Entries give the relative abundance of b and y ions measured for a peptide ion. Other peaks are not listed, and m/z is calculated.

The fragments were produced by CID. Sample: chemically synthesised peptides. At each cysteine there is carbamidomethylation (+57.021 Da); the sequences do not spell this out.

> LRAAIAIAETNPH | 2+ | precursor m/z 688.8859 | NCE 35
* 253.13|25 <y(2)>
* 270.19|2 <b(2)>
* 367.17|2 <y(3)>
* 412.27|1 <b(4)>
* 468.22|10 <y(4)>
* 525.35|7 <b(5)>
* 554.29|5 <y(11)^2+>
* 562.82|3 <b(11)^2+>
* 596.39|6 <b(6)>
* 597.26|3 <y(5)>
* 611.35|3 <b(12)^2+>
* 632.34|1 <y(12)^2+>
* 668.30|21 <y(6)>
* 709.47|23 <b(7)>
* 780.51|9 <b(8)>
* 781.38|5 <y(7)>
* 852.42|5 <y(8)>
* 909.55|23 <b(9)>
* 1010.60|14 <b(10)>
* 1107.58|9 <y(11)>
* 1124.64|100 <b(11)>
* 1221.69|4 <b(12)>

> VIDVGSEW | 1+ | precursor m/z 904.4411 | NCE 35
* 328.19|5 <b(3)>
* 334.14|2 <y(2)>
* 421.17|2 <y(3)>
* 427.26|8 <b(4)>
* 478.19|10 <y(4)>
* 484.28|9 <b(5)>
* 571.31|14 <b(6)>
* 577.26|24 <y(5)>
* 692.29|29 <y(6)>
* 700.35|100 <b(7)>

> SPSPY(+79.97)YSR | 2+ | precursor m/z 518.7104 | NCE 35
* 185.09|7 <b(2)>
* 272.12|6 <b(3)>
* 383.15|26 <y(5)^2+>
* 425.21|2 <y(3)>
* 426.67|100 <y(6)^2+>
* 475.19|14 <y(7)^2+>
* 668.24|4 <y(4)>
* 765.30|42 <y(5)>
* 852.33|17 <y(6)>

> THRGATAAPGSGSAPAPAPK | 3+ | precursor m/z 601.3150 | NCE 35
* 244.17|4 <y(2)>
* 290.68|3 <y(6)^2+>
* 348.18|5 <b(7)^2+>
* 369.71|2 <y(8)^2+>
* 383.70|39 <b(8)^2+>
* 412.26|5 <y(4)>
* 432.23|11 <b(9)^2+>
* 460.74|14 <b(10)^2+>
* 483.29|2 <y(5)>
* 504.25|25 <b(11)^2+>
* 518.77|100 <y(12)^2+>
* 523.27|11 <b(5)>
* 532.77|18 <b(12)^2+>
* 554.29|13 <y(13)^2+>
* 576.28|23 <b(13)^2+>
* 580.35|66 <y(6)>
* 589.81|30 <y(14)^2+>
* 611.80|38 <b(14)^2+>
* 651.38|12 <y(7)>
* 695.36|17 <b(7)>
* 738.41|13 <y(8)>
* 766.40|97 <b(8)>
* 779.89|15 <b(18)^2+>
* 782.42|3 <y(18)^2+>
* 795.44|17 <y(9)>
* 882.47|8 <y(10)>
* 920.47|2 <b(10)>
* 939.49|7 <y(11)>
* 1036.54|17 <y(12)>

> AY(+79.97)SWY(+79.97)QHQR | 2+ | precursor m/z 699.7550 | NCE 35
* 284.65|3 <y(4)^2+>
* 303.18|18 <y(2)>
* 315.07|24 <b(2)>
* 402.11|20 <b(3)>
* 406.17|6 <y(5)^2+>
* 440.24|33 <y(3)>
* 499.21|18 <y(6)^2+>
* 542.72|100 <y(7)^2+>
* 548.67|2 <b(7)^2+>
* 568.30|46 <y(4)>
* 588.19|12 <b(4)>
* 612.70|14 <b(8)^2+>
* 664.24|69 <y(8)^2+>
* 811.32|59 <y(5)>
* 831.22|14 <b(5)>
* 959.27|8 <b(6)>
* 997.40|32 <y(6)>
* 1084.44|39 <y(7)>
* 1096.33|14 <b(7)>
* 1224.39|16 <b(8)>
* 1327.47|1 <y(8)>

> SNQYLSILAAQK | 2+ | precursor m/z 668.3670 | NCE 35
* 202.08|3 <b(2)>
* 275.17|7 <y(2)>
* 330.14|13 <b(3)>
* 346.21|30 <y(3)>
* 417.25|83 <y(4)>
* 493.20|29 <b(4)>
* 530.33|52 <y(5)>
* 567.83|30 <y(10)^2+>
* 606.29|40 <b(5)>
* 624.85|2 <y(11)^2+>
* 643.41|30 <y(6)>
* 693.32|8 <b(6)>
* 730.45|100 <y(7)>
* 806.40|11 <b(7)>
* 843.53|70 <y(8)>
* 919.49|30 <b(8)>
* 990.53|21 <b(9)>
* 1006.59|55 <y(9)>
* 1061.56|10 <b(10)>
* 1134.65|12 <y(10)>
* 1189.62|9 <b(11)>

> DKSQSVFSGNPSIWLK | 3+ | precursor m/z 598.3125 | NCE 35
* 244.13|2 <b(2)>
* 260.20|6 <y(2)>
* 323.16|4 <b(6)^2+>
* 331.16|2 <b(3)>
* 372.23|72 <y(6)^2+>
* 396.70|6 <b(7)^2+>
* 429.25|15 <y(7)^2+>
* 440.21|6 <b(8)^2+>
* 446.28|15 <y(3)>
* 457.76|5 <y(8)^2+>
* 459.22|11 <b(4)>
* 468.72|6 <b(9)^2+>
* 501.27|15 <y(9)^2+>
* 525.75|27 <b(10)^2+>
* 546.25|7 <b(5)>
* 559.36|10 <y(4)>
* 574.27|4 <b(11)^2+>
* 574.81|63 <y(10)^2+>
* 617.79|2 <b(12)^2+>
* 624.34|5 <y(11)^2+>
* 645.32|39 <b(6)>
* 646.39|20 <y(5)>
* 667.86|7 <y(12)^2+>
* 674.33|7 <b(13)^2+>
* 731.89|1 <y(13)^2+>
* 743.45|100 <y(6)>
* 767.37|10 <b(14)^2+>
* 775.40|8 <y(14)^2+>
* 792.39|14 <b(7)>
* 823.91|20 <b(15)^2+>
* 839.45|4 <y(15)^2+>
* 857.49|16 <y(7)>
* 879.42|6 <b(8)>
* 914.51|14 <y(8)>
* 936.44|6 <b(9)>
* 1001.54|13 <y(9)>
* 1050.49|14 <b(10)>
* 1148.61|8 <y(10)>